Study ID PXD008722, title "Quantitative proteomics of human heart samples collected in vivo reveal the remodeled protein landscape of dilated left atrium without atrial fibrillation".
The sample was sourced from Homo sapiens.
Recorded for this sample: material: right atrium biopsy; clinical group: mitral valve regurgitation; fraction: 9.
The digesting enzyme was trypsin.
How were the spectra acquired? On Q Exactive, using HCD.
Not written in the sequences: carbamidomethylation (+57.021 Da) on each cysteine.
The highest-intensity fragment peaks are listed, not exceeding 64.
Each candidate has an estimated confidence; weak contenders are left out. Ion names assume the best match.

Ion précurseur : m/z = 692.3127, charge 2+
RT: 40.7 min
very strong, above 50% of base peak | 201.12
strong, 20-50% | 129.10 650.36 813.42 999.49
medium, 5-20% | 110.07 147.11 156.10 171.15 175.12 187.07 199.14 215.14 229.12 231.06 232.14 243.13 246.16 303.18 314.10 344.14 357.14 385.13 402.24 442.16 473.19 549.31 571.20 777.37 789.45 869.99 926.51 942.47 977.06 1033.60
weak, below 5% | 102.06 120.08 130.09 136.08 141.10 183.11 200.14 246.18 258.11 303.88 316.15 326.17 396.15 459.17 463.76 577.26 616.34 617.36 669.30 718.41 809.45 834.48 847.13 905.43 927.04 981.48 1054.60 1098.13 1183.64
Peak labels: y1 +R at 175.12 | y2 +G at 232.14 | y3 +A at 303.18 | y4 +V at 402.24 | y5 +F at 549.31 | y6 +T at 650.36 | y7 +Y at 813.42 | y8 +E at 942.47 | y9 +G at 999.49 | b3 +[Gln->pyro-Glu]-QSD at 314.10 | b4 +A at 385.13 | b5 +G at 442.16 | b6 +E at 571.20 | y9-H2O at 981.48 | a4 at 357.14 | AGE internal at 258.11 | imm(E) at 102.06 | imm(F) at 120.08 | imm(Y) at 136.08
Leading candidate: [Gln->pyro-Glu]-QSDAGEYTFVAGR
ID confidence: almost certain, 99%
Matched intensity: 38%
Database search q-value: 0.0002
Protein match: Titin (TTN, Q8WZ42)
Residues: 3212-3224
Protein's organism: Homo sapiens